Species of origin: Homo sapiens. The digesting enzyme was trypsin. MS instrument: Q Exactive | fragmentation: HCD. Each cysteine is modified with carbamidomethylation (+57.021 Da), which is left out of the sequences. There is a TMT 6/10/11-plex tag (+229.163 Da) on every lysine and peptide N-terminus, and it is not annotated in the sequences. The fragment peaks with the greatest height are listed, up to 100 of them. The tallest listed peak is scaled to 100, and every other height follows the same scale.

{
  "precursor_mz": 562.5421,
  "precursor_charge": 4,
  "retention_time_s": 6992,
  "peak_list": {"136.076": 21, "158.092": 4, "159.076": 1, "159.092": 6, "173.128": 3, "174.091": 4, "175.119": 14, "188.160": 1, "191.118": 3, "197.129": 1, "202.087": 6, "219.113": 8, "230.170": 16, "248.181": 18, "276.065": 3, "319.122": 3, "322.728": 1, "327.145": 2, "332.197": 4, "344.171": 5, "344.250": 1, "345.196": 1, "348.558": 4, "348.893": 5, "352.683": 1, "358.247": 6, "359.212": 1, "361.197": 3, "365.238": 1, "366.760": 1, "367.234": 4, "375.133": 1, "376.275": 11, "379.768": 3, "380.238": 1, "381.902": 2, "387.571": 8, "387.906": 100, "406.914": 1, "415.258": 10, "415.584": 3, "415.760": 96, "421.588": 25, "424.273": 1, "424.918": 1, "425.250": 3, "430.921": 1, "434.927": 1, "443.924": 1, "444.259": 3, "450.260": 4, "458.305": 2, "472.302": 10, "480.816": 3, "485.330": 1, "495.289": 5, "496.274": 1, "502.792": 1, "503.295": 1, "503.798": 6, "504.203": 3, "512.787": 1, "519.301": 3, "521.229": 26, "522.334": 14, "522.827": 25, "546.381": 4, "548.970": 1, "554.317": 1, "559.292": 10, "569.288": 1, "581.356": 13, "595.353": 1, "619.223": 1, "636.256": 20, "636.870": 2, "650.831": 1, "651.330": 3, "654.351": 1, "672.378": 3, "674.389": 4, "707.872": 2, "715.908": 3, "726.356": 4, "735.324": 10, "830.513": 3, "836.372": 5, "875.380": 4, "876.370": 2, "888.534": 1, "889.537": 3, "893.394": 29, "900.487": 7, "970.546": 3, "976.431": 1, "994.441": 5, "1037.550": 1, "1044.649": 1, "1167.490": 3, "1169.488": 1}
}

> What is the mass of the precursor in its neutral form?
Using (m/z − 1.00728) × 4, the mass is 2246.139 Da.

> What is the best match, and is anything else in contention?
KGADIM[+15.9949]YTGTVDCWR (good, 90%)

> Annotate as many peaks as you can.
136.076: imm. Y | 158.092: y1-NH3 | 159.076: int. TG | 159.092: imm. W | 175.119: y1 | 230.170: cleaved tag | 276.065: int. DC | 322.728: b2++ | 344.171: y2-NH3 | 358.247: b3++ | 361.197: y2 | 375.133: int. VDC | 415.760: b4++ | 472.302: b5++ | 504.203: y3-NH3 | 521.229: y3 | 619.223: y4-NH3 | 636.256: y4 | 735.324: y5 | 830.513: b4 | 836.372: y6 | 875.380: y7-H2O | 876.370: y7-NH3 | 893.394: y7 | 976.431: y8-H2O | 994.441: y8

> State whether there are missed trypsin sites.
Number missed: 1, directly after K1.